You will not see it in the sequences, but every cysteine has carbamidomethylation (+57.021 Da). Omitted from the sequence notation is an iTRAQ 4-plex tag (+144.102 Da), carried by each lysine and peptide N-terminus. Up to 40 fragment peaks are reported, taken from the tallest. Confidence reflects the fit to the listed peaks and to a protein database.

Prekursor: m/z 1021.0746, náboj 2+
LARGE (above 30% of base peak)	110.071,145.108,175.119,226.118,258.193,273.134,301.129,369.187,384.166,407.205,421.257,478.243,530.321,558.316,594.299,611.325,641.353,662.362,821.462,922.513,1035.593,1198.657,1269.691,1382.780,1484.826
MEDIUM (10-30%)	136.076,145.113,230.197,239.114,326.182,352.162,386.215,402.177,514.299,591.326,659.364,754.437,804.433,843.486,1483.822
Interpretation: IYHTIAYLTPLPQPNR
Conf.: 99%
Formula: C93[13C]3H149N24[15N]O24; Monoisotopic mass: 2040.1278 Da; Matched intensity: 86%; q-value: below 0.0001; Source protein: Microsomal glutathione S-transferase 1 (Mgst1, Q91VS7); Protein positions: 115-130; Organism: Mus musculus
Ion assignments: {"imm H": 110.071, "imm Y": 136.076, "tag ion": 145.108, "y1": 175.119, "internal-PQ": 226.118, "a1": 230.197, "internal-HT": 239.114, "b1": 258.193, "internal-YH-CO": 273.134, "internal-YH": 301.129, "y3-NH3": 369.187, "internal-YHT-H2O": 384.166, "y3": 386.215, "internal-YHT": 402.177, "b2": 421.257, "a3": 530.321, "b3": 558.316, "y5-NH3": 594.299, "y5": 611.325, "b4-H2O": 641.353, "b4": 659.364, "b5-H2O": 754.437, "y7-NH3": 804.433, "y7": 821.462, "b6": 843.486, "y8": 922.513, "y9": 1035.593, "y10": 1198.657, "y11": 1269.691, "y12": 1382.780, "y13": 1483.822, "y13+i": 1484.826}

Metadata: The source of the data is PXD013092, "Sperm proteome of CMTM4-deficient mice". In terms of species, the sample is from Mus musculus. Sample details: material: sperm; itraq mix: Cmtm4 knockout and wild type. The proteins were cleaved with trypsin. The mass spectrometer was Q Exactive.